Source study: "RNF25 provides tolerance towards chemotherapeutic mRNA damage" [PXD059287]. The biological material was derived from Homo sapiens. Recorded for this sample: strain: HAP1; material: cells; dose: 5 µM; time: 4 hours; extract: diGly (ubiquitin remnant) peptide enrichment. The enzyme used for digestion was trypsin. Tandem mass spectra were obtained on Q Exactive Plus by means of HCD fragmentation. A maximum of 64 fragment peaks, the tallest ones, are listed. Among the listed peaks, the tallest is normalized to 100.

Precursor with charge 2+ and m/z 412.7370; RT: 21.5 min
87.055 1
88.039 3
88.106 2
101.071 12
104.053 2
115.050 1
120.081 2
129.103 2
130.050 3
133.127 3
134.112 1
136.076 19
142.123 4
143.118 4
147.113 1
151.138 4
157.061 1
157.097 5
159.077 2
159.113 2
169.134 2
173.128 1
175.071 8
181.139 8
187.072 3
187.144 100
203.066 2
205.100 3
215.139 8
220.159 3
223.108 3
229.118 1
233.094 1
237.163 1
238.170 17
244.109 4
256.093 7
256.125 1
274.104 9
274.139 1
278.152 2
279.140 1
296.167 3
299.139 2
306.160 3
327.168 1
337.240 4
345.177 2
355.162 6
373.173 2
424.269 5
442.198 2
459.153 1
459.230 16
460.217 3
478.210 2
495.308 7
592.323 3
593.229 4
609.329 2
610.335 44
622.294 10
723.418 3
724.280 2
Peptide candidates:
  TIDASVSK[Label:2H(4)] (confidence 99%)
PTMs: a SILAC label on K8
Molecular formula: C34H57[2H]4N9O14
Calculated mass: 823.4589 Da
Cleavages seen: 7 of 7
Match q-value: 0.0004
Protein: Activating transcription factor 7-interacting protein 1 (ATF7IP, Q6VMQ6)
Position in protein: 939-946
Stretches of unproven order: none
Fragment annotation: 151.138 y1+, 238.170 y2+, 337.240 y3+, 424.269 y4+, 495.308 y5+, 610.335 y6+, 723.418 y7+, 215.139 b2+, 133.127 y1-H2O+, 134.112 y1-NH3+, 220.159 y2-H2O+, 592.323 y6-H2O+, 187.144 a2+, 159.077 AS internal, 187.072 DA internal, 229.118 ID internal, 256.093 DAS-H2O internal, 274.104 DAS internal, 274.139 SVS internal, 345.177 ASVS internal, 373.173 DASV internal, 88.039 immonium D